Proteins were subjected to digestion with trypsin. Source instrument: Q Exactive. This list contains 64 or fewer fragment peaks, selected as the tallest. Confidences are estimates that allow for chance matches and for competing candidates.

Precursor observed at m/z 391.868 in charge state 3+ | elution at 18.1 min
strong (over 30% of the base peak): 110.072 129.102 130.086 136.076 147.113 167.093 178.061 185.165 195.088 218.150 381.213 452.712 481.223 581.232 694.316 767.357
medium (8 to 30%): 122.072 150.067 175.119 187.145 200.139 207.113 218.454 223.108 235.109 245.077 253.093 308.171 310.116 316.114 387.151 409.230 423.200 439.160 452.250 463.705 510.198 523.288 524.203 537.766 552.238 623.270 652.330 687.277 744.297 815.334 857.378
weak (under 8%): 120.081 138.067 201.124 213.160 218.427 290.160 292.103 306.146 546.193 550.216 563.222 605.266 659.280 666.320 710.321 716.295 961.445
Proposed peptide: VLGHDEAAYAK, probability 99%
PTMs: none
Elemental formula: C52H80N14O17
Calculated monoisotopic mass: 1172.5826 Da
Matched intensity: 76%
Bonds covered: 10 of 10
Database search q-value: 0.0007
Neutral mass: 1172.582 Da
Cleavage: one end was not made by the enzyme
Order not shown by the fragments: none
Peak annotations: y1 at 147.113, y2 at 218.150, y3 at 381.213, y4 at 452.250, y5 at 523.288, y6 at 652.330, y7 at 767.357, y8^2+ at 452.712, y9 at 961.445, y9^2+ at 481.223, y10^2+ at 537.766, b2 at 213.160, y1-H2O at 129.102, y1-NH3 at 130.086, y2-H2O at 200.139, y2-NH3 at 201.124, a2 at 185.165, int(GH-CO) at 167.093, int(GH) at 195.088, int(AY-CO) at 207.113, int(AY) at 235.109, int(DE) at 245.077, int(HD) at 253.093, int(AAY) at 306.146, int(LGH) at 308.171, int(GHD) at 310.116, int(DEA) at 316.114, int(DEAA) at 387.151, int(LGHD) at 423.200, int(GHDE) at 439.160, immonium H at 110.072, immonium Y at 136.076